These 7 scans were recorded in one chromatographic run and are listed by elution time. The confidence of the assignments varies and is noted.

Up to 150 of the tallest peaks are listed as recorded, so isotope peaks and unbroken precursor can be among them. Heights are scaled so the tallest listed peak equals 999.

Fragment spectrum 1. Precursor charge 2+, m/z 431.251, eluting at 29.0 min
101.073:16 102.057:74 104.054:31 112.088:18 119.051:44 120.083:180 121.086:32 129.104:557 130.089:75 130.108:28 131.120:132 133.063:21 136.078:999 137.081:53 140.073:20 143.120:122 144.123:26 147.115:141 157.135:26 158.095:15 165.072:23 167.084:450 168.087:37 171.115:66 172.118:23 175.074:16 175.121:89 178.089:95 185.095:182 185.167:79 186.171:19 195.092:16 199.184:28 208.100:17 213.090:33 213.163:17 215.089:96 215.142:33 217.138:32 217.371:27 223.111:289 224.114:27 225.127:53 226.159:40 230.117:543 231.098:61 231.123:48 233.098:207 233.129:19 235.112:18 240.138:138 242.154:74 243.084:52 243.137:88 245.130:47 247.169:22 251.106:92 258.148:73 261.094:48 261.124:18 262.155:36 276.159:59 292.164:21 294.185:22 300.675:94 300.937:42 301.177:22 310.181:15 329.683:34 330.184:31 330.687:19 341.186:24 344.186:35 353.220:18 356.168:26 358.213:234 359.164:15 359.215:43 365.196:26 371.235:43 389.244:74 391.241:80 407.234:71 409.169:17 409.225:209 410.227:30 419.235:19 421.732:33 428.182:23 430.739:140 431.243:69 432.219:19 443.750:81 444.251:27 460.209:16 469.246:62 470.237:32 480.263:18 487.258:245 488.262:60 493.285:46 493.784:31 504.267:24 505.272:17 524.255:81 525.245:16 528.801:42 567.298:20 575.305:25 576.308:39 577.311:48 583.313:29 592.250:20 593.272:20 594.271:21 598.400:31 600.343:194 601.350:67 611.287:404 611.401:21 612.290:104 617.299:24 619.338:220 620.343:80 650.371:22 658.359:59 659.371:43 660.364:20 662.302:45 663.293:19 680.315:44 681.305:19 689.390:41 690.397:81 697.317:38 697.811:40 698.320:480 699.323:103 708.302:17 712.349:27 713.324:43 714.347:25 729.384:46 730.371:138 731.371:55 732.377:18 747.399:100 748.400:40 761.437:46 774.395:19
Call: IQTEIEK picked at isotope +1, 0.85; none of these, 0.15
Labelled peaks: 129.10: y1-H2O, 619.34: y5, 147.12: y1, 730.37: y6-NH3, 747.40: y6, 620.34: y5 isotope, 130.09: y1-NH3, 102.06: immonium E, 389.24: y3, 242.15: b2, 258.15: y2-H2O, 276.16: y2, 731.37: y6-NH3 isotope, 225.13: b2-NH3, 729.38: y6-H2O, 371.24: y3-H2O, 748.40: y6 isotope, 130.11: y1-H2O isotope, 365.20: y6-H2O^2+, 732.38: y6-NH3 2nd isotope, 101.07: immonium Q

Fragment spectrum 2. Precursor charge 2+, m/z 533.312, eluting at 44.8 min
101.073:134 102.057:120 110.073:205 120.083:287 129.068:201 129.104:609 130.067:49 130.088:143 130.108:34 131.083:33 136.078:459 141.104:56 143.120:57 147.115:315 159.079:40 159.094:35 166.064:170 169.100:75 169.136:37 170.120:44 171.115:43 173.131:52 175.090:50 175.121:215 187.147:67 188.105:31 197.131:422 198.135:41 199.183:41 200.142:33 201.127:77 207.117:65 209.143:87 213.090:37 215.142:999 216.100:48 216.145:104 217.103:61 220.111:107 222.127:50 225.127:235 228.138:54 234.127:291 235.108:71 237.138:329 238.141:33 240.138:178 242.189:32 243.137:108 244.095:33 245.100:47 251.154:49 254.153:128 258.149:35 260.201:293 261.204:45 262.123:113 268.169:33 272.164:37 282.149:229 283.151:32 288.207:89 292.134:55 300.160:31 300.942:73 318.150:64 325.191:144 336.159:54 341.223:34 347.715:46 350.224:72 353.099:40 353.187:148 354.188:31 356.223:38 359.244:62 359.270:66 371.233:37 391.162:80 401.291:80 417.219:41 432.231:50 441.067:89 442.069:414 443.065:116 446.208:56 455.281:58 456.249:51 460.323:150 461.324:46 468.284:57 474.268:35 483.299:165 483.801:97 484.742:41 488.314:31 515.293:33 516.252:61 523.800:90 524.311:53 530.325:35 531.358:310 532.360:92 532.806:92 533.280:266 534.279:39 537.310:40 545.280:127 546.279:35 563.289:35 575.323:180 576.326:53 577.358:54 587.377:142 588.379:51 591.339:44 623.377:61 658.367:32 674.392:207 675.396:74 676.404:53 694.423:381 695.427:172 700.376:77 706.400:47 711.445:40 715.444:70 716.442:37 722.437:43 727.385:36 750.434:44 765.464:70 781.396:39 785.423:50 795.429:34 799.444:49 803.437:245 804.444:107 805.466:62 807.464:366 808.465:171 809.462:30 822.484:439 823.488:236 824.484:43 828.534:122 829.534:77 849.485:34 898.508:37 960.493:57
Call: EIGAYATVLK picked at isotope +1, 0.99
Labelled peaks: 215.14: a2, 129.10: y1-H2O, 136.08: immonium Y, 822.48: y8, 694.42: y6, 147.12: y1, 531.36: y5, 260.20: y2, 823.49: y8 isotope, 225.13: b2-H2O, 282.15: b3-H2O, 695.43: y6 isotope, 460.32: y4, 353.19: b4-H2O, 130.09: y1-NH3, 102.06: a1, 243.14: b2, 216.15: a2 isotope, 532.36: y5 isotope, 532.81: prec^2+, 523.80: prec-H2O^2+, 765.46: y7, 359.27: y3, 318.15: int(YAT-H2O), 516.25: b5-H2O, 468.28: y9^2+, 292.13: int(GAY), 336.16: int(YAT), 461.32: y4 isotope, 347.72: y6^2+, 261.20: y2 isotope, 824.48: y8 2nd isotope, 272.16: a3, 130.11: y1-H2O isotope, 242.19: y2-H2O, 283.15: b3-H2O isotope, 300.16: b3, 354.19: b4-H2O isotope

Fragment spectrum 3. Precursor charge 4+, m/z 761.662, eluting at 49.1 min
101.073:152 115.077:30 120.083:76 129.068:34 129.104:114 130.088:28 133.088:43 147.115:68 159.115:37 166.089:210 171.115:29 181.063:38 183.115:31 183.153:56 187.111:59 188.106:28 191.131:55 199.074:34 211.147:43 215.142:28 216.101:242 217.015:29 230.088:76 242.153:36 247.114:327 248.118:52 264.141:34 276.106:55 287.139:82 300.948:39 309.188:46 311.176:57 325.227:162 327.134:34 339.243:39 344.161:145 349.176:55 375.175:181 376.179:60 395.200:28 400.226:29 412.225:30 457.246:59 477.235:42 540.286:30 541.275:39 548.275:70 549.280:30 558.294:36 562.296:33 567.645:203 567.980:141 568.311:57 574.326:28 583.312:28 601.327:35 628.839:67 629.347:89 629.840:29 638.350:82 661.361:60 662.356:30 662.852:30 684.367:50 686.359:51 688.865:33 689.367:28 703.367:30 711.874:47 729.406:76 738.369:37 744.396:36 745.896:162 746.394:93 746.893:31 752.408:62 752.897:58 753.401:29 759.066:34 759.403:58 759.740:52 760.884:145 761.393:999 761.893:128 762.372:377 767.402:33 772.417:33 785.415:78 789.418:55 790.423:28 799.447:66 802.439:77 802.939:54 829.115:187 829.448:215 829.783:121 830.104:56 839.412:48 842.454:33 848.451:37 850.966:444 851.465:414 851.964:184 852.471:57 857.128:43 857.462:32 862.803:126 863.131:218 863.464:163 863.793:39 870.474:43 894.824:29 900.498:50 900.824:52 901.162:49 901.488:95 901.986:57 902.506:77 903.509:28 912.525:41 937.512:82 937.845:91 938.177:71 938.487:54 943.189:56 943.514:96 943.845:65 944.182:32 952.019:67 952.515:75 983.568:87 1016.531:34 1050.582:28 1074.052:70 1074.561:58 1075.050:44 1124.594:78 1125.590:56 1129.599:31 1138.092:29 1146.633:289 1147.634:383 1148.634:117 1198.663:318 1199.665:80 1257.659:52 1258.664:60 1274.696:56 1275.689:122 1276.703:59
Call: TNQLTPLKDETTPLNTFAERPLTQGEK picked at isotope +1, 0.99
Labelled peaks: 850.97: y15^2+, 851.47: y15^2+ isotope, 216.10: b2, 863.13: y23^3+ isotope, 829.45: y22^3+ isotope, 567.65: y15^3+, 829.12: y22^3+, 851.96: y15^2+ 2nd isotope, 863.46: y23^3+ 2nd isotope, 745.90: y13^2+, 101.07: immonium Q, 344.16: b3, 567.98: y15^3+ isotope, 862.80: y23^3+, 1275.69: y11, 829.78: y22^3+ 2nd isotope, 129.10: y1-H2O, 901.49: y16^2+, 746.39: y13^2+ isotope, 629.35: y11-H2O^2+, 287.14: int(TQG), 638.35: y11^2+, 802.44: y14^2+, 120.08: immonium F, 952.52: y17^2+ isotope, 1074.05: y19^2+, 147.12: y1, 952.02: y17^2+, 1258.66: y11-NH3, 1276.70: y11 isotope, 457.25: b4, 1074.56: y19^2+ isotope, 759.40: y20^3+ isotope, 568.31: y15^3+ 2nd isotope, 852.47: y15^2+ 3rd isotope, 901.99: y16^2+ isotope, 943.19: y25^3+, 802.94: y14^2+ isotope, 759.74: y20^3+ 2nd isotope, 900.82: y24^3+ isotope, 684.37: int(PLKDET), 900.50: y24^3+, 901.16: y24^3+ 2nd isotope, 711.87: b13-NH3^2+, 863.79: y23^3+ 3rd isotope, 339.24: int(PLK), 541.28: b5-NH3, 558.29: b5, 601.33: y16^3+, 199.07: b2-NH3, 1016.53: y18^2+, 759.07: y20^3+, 327.13: b3-NH3, 688.87: y12^2+, 562.30: b10-NH3^2+, 842.45: y15-NH3^2+, 746.89: y13^2+ 2nd isotope, 540.29: b5-H2O, 400.23: int(LTQG), 1138.09: y20^2+, 689.37: y12^2+ isotope, 188.11: a2, 130.09: y1-NH3

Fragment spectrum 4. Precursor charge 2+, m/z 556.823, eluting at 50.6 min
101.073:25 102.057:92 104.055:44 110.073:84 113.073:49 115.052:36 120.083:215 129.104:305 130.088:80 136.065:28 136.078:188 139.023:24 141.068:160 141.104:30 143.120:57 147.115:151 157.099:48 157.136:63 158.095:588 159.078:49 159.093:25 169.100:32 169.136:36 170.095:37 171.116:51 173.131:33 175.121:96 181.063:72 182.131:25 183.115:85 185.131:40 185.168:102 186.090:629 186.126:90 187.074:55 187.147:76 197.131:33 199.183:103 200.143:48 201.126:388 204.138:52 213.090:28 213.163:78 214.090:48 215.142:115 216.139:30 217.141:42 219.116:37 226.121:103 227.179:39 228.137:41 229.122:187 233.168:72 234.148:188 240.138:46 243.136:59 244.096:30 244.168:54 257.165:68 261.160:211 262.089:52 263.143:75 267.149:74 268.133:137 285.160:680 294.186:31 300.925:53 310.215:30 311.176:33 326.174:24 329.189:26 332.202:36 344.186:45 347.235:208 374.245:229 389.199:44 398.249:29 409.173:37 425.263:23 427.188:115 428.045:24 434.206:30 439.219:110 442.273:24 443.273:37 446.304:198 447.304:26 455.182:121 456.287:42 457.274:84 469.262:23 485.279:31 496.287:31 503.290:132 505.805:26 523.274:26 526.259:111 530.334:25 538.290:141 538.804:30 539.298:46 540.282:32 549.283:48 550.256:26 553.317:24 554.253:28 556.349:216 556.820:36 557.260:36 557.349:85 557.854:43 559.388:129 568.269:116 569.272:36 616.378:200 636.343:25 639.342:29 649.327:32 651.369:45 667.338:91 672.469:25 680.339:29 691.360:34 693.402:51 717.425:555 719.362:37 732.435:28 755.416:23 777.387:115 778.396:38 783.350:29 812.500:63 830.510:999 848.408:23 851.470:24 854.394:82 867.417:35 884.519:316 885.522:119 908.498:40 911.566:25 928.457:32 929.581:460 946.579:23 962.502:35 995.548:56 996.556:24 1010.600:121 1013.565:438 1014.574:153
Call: VED[Dehydrated]DLIVLSK, 0.45; VEDD[Dehydrated]LIVLSK, 0.45
Labelled peaks for the leading candidate: 1013.57: y9, 201.13: a2, 884.52: y8, 129.10: y1-H2O, 347.24: y3, 446.30: y4, 234.15: y2, 229.12: b2, 1014.57: y9 isotope, 147.12: y1, 559.39: y5, 885.52: y8 isotope, 526.26: a5, 102.06: immonium E, 667.34: b6, 130.09: y1-NH3, 995.55: y9-H2O, 556.82: prec^2+, 649.33: b6-H2O, 216.14: y2-H2O, 639.34: a6, 554.25: b5, 447.30: y4 isotope, 672.47: y6, 996.56: y9-H2O isotope

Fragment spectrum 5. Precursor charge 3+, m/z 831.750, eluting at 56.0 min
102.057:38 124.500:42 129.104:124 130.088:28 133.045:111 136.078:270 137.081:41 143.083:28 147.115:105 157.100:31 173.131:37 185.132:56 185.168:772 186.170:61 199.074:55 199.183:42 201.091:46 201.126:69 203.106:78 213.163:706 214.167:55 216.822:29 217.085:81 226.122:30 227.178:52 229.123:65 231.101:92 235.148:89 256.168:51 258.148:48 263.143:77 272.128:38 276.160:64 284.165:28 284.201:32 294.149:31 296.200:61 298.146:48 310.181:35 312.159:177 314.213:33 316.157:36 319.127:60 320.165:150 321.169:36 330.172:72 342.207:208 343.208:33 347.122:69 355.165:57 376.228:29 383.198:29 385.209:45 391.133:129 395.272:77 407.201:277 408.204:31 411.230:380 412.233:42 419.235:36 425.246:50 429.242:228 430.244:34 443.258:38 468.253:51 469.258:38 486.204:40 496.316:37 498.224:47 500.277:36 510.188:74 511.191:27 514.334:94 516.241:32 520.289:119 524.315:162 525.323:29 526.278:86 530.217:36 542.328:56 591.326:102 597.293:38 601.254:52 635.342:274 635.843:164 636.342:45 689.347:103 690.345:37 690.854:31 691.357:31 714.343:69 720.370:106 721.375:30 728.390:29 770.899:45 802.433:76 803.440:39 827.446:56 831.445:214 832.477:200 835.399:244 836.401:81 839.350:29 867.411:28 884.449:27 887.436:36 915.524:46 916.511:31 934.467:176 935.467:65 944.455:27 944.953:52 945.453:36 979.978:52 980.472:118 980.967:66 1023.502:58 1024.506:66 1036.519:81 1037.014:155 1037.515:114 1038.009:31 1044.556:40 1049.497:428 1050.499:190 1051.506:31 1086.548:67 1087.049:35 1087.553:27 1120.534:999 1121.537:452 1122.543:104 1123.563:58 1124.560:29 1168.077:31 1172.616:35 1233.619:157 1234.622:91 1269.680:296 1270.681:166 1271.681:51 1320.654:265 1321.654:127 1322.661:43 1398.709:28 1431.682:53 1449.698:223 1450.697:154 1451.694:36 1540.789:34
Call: TEC[Carbamidomethyl]WYVIAAEPGAEIIYGHNAK picked at isotope +1, 0.99
Labelled peaks: 1269.68: y12, 635.34: y12^2+, 136.08: immonium Y, 1270.68: y12 isotope, 635.84: y12^2+ isotope, 391.13: b3, 129.10: y1-H2O, 133.05: immonium C(cam), 147.12: y1, 689.35: y6, 231.10: b2, 526.28: y5, 203.11: a2, 802.43: y7, 201.13: y2-NH3, 827.45: y16^2+, 1271.68: y12 2nd isotope, 915.52: y8, 636.34: y12^2+ 2nd isotope, 770.90: y15^2+, 137.08: immonium Y isotope, 1044.56: y9, 803.44: y7 isotope, 102.06: immonium E, 690.35: y6 isotope, 1172.62: y11, 1540.79: y15, 691.36: y13-NH3^2+, 839.35: b6, 1398.71: y13, 130.09: y1-NH3

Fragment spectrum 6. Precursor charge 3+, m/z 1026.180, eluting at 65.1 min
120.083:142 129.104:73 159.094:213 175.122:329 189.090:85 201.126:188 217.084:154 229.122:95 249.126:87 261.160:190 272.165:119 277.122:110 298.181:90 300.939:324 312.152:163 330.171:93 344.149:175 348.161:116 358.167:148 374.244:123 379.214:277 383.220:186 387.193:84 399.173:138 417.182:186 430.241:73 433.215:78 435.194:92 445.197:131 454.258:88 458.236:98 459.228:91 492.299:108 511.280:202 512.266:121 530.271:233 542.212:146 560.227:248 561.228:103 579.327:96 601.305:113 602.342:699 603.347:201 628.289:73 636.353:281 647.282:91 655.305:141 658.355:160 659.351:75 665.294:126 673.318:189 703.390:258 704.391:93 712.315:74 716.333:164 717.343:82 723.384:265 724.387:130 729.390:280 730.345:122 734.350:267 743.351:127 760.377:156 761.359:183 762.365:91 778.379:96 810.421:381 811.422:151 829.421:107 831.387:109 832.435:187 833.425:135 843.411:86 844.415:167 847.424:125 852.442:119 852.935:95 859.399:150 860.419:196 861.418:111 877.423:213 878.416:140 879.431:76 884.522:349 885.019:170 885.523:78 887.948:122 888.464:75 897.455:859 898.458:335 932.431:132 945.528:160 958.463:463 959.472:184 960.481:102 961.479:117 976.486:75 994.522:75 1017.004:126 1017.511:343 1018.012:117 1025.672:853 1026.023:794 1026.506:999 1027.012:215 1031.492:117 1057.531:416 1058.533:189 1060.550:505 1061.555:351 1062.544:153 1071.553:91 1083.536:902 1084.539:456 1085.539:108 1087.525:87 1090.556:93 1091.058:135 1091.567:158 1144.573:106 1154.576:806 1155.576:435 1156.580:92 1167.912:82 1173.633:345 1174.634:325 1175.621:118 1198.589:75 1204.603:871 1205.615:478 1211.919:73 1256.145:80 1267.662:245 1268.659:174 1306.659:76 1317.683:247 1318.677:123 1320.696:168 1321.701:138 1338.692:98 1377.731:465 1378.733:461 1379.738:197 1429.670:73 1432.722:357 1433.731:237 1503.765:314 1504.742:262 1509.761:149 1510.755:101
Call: STFNNTIVTLTDMQGNALAWSSSGSLGFR picked at isotope +1, 0.90; STFNNTIVTLTDMQ[Deamidated]GNALAWSSSGSLGFR, 0.05
Labelled peaks for the leading candidate: 1083.54: y10, 897.46: y9, 1154.58: y11, 1084.54: y10 isotope, 1155.58: y11 isotope, 810.42: y8, 898.46: y9 isotope, 175.12: y1, 636.35: y6, 379.21: y3, 723.38: y7, 1267.66: y12, 159.09: immonium W, 860.42: b8-NH3, 761.36: b7-NH3, 1268.66: y12 isotope, 1320.70: y13-H2O, 760.38: b7-H2O, 811.42: y8 isotope, 1509.76: y15, 120.08: immonium F, 1321.70: y13-H2O isotope, 724.39: y7 isotope, 665.29: b6, 1175.62: b11-NH3, 961.48: b9-NH3, 861.42: b8-NH3 isotope, 1085.54: y10 2nd isotope, 492.30: y4, 1510.76: y15 isotope, 1338.69: y13, 579.33: y5, 778.38: b7, 330.17: int(LTD), 1156.58: y11 2nd isotope, 647.28: b6-H2O, 762.37: b7-NH3 isotope, 189.09: b2, 879.43: y9-H2O

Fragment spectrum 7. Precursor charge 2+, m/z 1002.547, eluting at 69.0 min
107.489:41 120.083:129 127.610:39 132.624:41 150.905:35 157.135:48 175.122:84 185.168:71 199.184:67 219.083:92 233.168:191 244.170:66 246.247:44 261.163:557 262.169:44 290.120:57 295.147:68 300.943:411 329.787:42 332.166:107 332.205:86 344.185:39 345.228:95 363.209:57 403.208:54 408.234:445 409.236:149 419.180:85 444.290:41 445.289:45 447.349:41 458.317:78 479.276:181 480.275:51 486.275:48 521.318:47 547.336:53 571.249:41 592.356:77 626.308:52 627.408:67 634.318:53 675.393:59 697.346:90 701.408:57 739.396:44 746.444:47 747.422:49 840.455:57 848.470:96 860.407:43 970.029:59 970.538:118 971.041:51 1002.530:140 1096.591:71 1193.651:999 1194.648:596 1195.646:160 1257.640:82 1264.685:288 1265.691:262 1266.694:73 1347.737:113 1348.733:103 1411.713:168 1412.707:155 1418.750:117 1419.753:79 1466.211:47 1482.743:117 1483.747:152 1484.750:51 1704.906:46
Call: IFFLAM[Oxidation]APTFFNEIAVR picked at isotope +1, 0.99
Labelled peaks: 1193.65: y10, 1194.65: y10 isotope, 261.16: b2, 408.23: b3, 1264.69: y11, 1265.69: y11 isotope, 233.17: a2, 1411.71: y12, 1195.65: y10 2nd isotope, 1412.71: y12 isotope, 1483.75: y13 isotope, 409.24: b3 isotope, 120.08: immonium F, 1482.74: y13, 332.17: int(LAM[Oxidation]), 848.47: y7, 345.23: y3, 219.08: int(AM[Oxidation]), 697.35: y12-H2O^2+, 175.12: y1, 458.32: y4, 592.36: b5, 1266.69: y11 2nd isotope, 1096.59: y9, 295.15: int(FF), 675.39: b6-CH4SO, 701.41: y6, 290.12: int(AM[Oxidation]A), 403.21: int(LAM[Oxidation]A), 1484.75: y13 2nd isotope, 521.32: b4, 262.17: b2 isotope, 739.40: b6

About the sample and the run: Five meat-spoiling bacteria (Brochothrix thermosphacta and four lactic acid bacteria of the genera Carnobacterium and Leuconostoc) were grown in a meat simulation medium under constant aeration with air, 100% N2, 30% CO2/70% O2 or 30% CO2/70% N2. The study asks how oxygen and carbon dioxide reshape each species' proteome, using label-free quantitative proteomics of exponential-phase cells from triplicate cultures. Sample conditions: material: bacterial cells; medium: meat simulation medium; time: exponential growth phase. Digestion of the proteins employed trypsin. Instrument = Q Exactive HF-X; fragmentation = HCD.